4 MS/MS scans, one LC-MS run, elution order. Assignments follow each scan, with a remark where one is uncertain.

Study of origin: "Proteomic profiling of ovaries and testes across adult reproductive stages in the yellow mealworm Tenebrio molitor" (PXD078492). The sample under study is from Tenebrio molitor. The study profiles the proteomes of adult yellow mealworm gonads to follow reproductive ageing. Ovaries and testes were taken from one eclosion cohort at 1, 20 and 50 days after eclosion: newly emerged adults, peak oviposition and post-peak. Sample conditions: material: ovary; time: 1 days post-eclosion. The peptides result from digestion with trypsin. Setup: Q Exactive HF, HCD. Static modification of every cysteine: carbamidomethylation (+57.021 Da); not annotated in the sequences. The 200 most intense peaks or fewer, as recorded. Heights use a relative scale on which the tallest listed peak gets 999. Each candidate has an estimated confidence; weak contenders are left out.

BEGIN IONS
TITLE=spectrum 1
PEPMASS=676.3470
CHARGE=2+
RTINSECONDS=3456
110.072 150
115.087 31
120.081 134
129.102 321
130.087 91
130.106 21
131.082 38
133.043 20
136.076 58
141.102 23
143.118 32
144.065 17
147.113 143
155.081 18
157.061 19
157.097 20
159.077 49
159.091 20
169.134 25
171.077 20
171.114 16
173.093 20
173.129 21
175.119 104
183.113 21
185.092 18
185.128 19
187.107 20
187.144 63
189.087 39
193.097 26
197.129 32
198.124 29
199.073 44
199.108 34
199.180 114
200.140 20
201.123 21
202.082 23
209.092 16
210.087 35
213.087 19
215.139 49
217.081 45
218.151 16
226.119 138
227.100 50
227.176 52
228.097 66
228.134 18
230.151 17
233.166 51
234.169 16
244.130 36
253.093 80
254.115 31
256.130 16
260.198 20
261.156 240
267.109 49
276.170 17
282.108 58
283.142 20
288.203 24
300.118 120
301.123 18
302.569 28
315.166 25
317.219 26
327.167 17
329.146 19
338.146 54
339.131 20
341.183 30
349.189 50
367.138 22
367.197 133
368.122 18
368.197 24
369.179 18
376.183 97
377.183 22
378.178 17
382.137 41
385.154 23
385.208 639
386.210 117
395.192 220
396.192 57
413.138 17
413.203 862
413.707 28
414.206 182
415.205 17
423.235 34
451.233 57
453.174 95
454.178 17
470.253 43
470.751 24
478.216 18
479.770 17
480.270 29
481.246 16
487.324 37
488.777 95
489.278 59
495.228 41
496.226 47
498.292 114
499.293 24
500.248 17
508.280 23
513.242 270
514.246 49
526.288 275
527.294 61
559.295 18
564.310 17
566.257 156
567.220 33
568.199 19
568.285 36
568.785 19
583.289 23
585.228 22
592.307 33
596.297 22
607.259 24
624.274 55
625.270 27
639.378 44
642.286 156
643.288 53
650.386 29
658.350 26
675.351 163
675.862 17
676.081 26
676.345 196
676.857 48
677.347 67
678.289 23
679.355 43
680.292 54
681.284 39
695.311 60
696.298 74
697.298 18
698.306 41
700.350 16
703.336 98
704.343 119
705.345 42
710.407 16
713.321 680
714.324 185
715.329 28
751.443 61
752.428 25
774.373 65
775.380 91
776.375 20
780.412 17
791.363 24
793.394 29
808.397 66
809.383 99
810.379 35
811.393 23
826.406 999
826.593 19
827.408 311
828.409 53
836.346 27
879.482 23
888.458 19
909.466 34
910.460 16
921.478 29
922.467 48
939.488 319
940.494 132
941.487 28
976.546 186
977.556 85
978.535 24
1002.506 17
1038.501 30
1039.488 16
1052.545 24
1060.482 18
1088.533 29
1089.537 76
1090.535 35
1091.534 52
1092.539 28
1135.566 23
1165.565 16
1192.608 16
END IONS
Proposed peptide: ASSEPQTYGIGLK as its M+1 isotope
P(correct): 80%
Peak labels:
- 147.113: y1
- 260.198: y2
- 317.219: y3
- 487.324: y5
- 650.386: y6
- 751.443: y7
- 976.546: y9
- 488.777: y9²⁺
- 159.077: b2
- 129.102: y1-H2O
- 130.087: y1-NH3
- 479.770: y9-H2O²⁺
- 228.097: b3-H2O
- 131.082: a2
- 136.076: imm Y
- 130.106: y1-H2O+i
- 480.270: y9-H2O²⁺+i
- 489.278: y9²⁺+i
- 977.556: y9+i

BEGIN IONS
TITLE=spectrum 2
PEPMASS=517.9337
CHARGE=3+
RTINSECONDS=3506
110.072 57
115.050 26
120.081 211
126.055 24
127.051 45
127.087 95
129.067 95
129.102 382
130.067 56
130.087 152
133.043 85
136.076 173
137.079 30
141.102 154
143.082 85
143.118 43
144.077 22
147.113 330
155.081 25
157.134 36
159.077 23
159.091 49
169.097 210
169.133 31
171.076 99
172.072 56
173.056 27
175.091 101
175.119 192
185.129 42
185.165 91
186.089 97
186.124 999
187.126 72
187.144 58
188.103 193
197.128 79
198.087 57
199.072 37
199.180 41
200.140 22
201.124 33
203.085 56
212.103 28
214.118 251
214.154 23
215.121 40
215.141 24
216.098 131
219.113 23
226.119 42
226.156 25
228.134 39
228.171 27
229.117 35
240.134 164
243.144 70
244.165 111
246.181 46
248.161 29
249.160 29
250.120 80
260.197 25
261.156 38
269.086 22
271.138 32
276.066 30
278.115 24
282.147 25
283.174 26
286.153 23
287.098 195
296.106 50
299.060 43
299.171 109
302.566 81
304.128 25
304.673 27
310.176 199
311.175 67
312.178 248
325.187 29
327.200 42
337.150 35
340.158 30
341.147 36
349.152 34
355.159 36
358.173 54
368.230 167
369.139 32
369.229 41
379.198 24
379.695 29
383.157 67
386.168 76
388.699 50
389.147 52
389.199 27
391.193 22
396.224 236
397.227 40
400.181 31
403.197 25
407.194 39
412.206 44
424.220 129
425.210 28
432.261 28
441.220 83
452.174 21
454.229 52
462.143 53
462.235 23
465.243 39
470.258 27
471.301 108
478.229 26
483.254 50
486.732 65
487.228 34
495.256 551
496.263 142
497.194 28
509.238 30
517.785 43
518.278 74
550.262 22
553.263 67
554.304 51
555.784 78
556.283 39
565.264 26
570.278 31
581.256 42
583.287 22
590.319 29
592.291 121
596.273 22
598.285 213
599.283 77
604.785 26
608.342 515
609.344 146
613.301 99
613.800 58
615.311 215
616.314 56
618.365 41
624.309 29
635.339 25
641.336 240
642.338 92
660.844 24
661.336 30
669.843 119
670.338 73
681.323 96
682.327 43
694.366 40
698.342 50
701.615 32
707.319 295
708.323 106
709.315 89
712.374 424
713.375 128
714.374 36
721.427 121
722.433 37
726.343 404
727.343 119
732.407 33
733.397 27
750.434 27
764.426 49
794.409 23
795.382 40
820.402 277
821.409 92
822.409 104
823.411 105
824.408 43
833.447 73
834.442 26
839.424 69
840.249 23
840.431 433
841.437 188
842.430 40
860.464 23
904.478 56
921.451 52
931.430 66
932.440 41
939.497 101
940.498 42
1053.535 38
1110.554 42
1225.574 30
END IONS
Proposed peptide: NVLN(+0.98)GNVQASLEHR
P(correct): 98%
Error: -0.5 ppm; Intensity explained: 32%; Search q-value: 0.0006; Source protein: Apolipophorin (GEV33_014302, A0A8J6LD42)
Peak labels:
- 175.119: y1
- 312.178: y2
- 441.220: y3
- 554.304: y4
- 641.336: y5
- 939.497: y8
- 470.258: y8²⁺
- 1053.535: y9
- 1110.554: y10
- 555.784: y10²⁺
- 1225.574: y11
- 669.843: y12²⁺
- 214.118: b2
- 327.200: b3
- 613.301: b6
- 712.374: b7
- 840.431: b8
- 624.309: y5-NH3
- 694.366: y6-H2O
- 823.411: y7-NH3
- 412.206: y7-NH3²⁺
- 604.785: y11-NH3²⁺
- 660.844: y12-H2O²⁺
- 661.336: y12-NH3²⁺
- 310.176: b3-NH3
- 424.220: b4-H2O
- 425.210: b4-NH3
- 596.273: b6-NH3
- 822.409: b8-H2O
- 186.124: a2
- 271.138: int(GNV)
- 287.098: int(N(+0.98)GN)
- 299.171: int(VQA)
- 386.168: int(N(+0.98)GNV)
- 400.181: int(LN(+0.98)GN)
- 110.072: imm H
- 187.126: a2+i
- 215.121: b2+i
- 556.283: y10²⁺+i
- 642.338: y5+i
- 713.375: b7+i
- 714.374: b7+2i
- 824.408: y7-NH3+i
- 841.437: b8+i
- 940.498: y8+i

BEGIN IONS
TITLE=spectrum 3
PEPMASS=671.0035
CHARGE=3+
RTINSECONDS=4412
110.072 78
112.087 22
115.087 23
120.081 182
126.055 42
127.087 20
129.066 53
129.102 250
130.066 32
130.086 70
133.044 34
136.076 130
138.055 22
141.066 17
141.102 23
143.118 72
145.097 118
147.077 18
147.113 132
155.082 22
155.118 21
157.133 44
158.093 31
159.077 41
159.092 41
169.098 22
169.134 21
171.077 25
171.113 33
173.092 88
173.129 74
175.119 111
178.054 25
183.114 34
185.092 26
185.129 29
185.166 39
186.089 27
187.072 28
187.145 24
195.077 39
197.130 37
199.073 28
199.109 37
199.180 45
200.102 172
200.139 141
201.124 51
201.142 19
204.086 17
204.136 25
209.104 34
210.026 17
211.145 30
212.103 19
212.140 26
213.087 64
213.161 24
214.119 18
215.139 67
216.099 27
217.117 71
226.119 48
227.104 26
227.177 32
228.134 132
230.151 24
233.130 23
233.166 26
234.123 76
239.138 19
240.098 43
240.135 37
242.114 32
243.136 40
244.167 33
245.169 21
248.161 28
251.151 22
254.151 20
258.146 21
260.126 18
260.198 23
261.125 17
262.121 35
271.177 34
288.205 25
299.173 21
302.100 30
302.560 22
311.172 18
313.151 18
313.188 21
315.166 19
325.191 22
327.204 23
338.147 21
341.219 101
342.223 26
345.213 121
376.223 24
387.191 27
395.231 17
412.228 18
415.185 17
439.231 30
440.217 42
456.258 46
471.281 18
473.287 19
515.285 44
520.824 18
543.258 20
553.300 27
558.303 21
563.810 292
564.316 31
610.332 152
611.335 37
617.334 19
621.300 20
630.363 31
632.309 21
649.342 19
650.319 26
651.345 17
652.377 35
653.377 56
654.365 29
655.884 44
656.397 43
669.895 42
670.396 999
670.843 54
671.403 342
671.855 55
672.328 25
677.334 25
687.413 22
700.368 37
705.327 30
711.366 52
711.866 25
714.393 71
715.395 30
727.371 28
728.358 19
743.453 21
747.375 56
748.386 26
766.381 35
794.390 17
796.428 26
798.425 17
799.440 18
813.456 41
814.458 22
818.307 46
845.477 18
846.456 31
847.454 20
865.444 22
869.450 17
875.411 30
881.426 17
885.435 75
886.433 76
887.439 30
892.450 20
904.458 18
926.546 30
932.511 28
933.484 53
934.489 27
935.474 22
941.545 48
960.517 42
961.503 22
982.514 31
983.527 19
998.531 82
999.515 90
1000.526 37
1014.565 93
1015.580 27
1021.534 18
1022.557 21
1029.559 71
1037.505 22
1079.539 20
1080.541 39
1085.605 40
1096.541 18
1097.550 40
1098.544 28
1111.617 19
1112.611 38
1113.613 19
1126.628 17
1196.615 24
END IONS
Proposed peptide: TASIESPQVDWSVPHQTK as its M+1 isotope
P(correct): 90%
Intensity explained: 15%; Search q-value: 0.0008; Source protein: Intersectin-1 (GEV33_007908, A0A8J6LAJ0)
Peak labels:
- 147.113: y1
- 248.161: y2
- 376.223: y3
- 610.332: y5
- 796.428: y7
- 982.514: y8
- 1097.550: y9
- 1196.615: y10
- 711.366: y12²⁺
- 173.092: b2
- 260.126: b3
- 129.102: y1-H2O
- 130.086: y1-NH3
- 230.151: y2-H2O
- 1079.539: y9-H2O
- 155.082: b2-H2O
- 242.114: b3-H2O
- 145.097: a2
- 110.072: imm H
- 159.092: imm W
- 611.335: y5+i
- 711.866: y12²⁺+i
- 1080.541: y9-H2O+i
- 1098.544: y9+i

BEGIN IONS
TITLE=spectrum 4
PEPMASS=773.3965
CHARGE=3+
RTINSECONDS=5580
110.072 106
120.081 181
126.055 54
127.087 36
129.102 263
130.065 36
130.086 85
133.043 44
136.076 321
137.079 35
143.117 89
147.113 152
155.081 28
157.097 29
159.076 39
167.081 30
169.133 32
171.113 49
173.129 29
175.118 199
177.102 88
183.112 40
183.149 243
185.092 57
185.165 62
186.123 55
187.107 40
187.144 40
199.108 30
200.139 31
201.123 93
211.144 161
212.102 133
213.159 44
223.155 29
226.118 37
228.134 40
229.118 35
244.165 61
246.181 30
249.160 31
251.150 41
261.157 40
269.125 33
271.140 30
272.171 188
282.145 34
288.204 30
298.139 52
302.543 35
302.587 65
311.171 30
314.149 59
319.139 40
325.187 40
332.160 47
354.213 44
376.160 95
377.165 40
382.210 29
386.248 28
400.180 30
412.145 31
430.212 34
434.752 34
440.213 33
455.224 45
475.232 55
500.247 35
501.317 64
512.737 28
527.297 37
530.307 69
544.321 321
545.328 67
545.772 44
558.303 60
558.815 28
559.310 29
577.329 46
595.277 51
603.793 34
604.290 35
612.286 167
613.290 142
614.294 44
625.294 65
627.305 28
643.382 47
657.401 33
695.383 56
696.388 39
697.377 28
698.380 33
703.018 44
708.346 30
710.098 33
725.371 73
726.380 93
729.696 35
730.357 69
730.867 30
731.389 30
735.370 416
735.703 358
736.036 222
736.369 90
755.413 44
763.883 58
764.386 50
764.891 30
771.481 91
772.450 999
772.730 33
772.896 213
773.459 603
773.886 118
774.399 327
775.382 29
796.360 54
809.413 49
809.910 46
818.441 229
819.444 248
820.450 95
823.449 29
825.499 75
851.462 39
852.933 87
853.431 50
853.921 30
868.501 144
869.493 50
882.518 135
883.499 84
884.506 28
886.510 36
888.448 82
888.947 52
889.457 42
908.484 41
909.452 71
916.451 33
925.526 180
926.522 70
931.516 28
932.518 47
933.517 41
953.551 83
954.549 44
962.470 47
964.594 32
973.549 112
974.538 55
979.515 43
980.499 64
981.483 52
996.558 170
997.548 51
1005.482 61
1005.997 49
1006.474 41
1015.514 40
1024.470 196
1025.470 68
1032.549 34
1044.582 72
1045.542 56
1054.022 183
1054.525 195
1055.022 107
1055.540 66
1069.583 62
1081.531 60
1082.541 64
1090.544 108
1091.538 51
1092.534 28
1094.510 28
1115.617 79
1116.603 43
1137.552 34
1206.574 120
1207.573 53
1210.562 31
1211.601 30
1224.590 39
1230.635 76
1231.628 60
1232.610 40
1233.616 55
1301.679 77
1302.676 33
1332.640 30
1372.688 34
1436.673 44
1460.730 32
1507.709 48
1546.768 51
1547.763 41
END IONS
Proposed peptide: LPPSFASASSAADAASDKINQIR as its M+1 isotope
P(correct): 99%
Intensity explained: 27%; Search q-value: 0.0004; Source protein: Kinesin-like protein Klp68D (GEV33_010102, A0A8J6HDH9)
Peak labels:
- 175.118: y1
- 288.204: y2
- 530.307: y4
- 643.382: y5
- 771.481: y6
- 386.248: y6²⁺
- 886.510: y7
- 973.549: y8
- 1044.582: y9
- 1115.617: y10
- 558.303: y10²⁺
- 1230.635: y11
- 1301.679: y12
- 1546.768: y15
- 809.413: y16²⁺
- 852.933: y17²⁺
- 888.448: y18²⁺
- 1005.482: y20²⁺
- 1054.022: y21²⁺
- 703.018: y21³⁺
- 735.370: y22³⁺
- 211.144: b2
- 1015.514: b21²⁺
- 868.501: y7-H2O
- 869.493: y7-NH3
- 434.752: y7-H2O²⁺
- 183.149: a2
- 282.145: int(PPS)
- 314.149: int(PSF-H2O)
- 332.160: int(PSF)
- 500.247: int(PPSFA)
- 120.081: imm F
- 735.703: y22³⁺+i
- 736.036: y22³⁺+2i
- 736.369: y22³⁺+3i
- 809.910: y16²⁺+i
- 853.431: y17²⁺+i
- 888.947: y18²⁺+i
- 1054.525: y21²⁺+i
- 1055.022: y21²⁺+2i
- 1231.628: y11+i
- 1302.676: y12+i
- 1547.763: y15+i